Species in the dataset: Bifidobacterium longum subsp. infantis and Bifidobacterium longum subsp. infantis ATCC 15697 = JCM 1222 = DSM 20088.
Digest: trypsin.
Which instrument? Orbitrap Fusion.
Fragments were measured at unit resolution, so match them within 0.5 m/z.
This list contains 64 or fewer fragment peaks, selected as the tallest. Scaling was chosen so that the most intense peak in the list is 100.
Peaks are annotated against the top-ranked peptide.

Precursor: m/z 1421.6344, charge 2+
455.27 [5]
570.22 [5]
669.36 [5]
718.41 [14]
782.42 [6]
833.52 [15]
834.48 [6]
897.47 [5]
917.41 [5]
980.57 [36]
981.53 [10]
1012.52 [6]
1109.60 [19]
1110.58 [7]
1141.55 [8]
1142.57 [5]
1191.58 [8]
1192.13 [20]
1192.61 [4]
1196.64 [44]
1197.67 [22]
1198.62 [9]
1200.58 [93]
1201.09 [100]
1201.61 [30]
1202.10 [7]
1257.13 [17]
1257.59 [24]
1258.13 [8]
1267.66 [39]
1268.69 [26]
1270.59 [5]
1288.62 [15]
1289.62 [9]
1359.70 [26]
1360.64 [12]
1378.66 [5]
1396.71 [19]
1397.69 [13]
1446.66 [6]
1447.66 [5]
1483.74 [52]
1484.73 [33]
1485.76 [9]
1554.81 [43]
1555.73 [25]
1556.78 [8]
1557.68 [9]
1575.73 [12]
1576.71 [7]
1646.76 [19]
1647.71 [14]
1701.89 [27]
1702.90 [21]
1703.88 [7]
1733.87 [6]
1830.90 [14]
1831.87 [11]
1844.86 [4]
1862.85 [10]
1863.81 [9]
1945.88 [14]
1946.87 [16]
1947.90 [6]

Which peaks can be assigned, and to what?
y6 at 718.41 | y7 +D at 833.52 | y8 +F at 980.57 | y9 +E at 1109.60 | y10 +S at 1196.64 | y11 +A at 1267.66 | y12 +E at 1396.71 | y13 +S at 1483.74 | y14 +A at 1554.81 | y15 +F at 1701.89 | y16 +E at 1830.90 | y17 +D at 1945.88 | y21(2+) at 1200.58 | y22(2+) +L at 1257.13 | b6 at 669.36 | b7 +L at 782.42 | b8 +D at 897.47 | b9 +D at 1012.52 | b10 +E at 1141.55 | b11 +F at 1288.62 | b12 +A at 1359.70 | b13 +S at 1446.66 | b14 +E at 1575.73 | b15 +A at 1646.76 | b16 +S at 1733.87 | b17 +E at 1862.85 | y12-H2O at 1378.66 | y21-H2O(2+) at 1191.58 | b11-H2O at 1270.59 | b14-H2O at 1557.68 | b17-H2O at 1844.86 | y7 13C at 834.48 | y8 13C at 981.53 | y9 13C at 1110.58 | b10 13C at 1142.57 | y10 13C at 1197.67 | y11 13C at 1268.69 | b11 13C at 1289.62 | b12 13C at 1360.64 | y12 13C at 1397.69 | b13 13C at 1447.66 | y13 13C at 1484.73 | y14 13C at 1555.73 | b14 13C at 1576.71 | b15 13C at 1647.71 | y15 13C at 1702.90 | y16 13C at 1831.87 | b17 13C at 1863.81 | y17 13C at 1946.87

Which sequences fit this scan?
AEELPELDDEFASEASEFDTLDELK
Estimated confidence: confident

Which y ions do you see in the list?
y6, y7, y8, y9, y10, y11, y12, y13, y14, y15, y16, y17, y21 and y22.

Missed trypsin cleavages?
None were missed.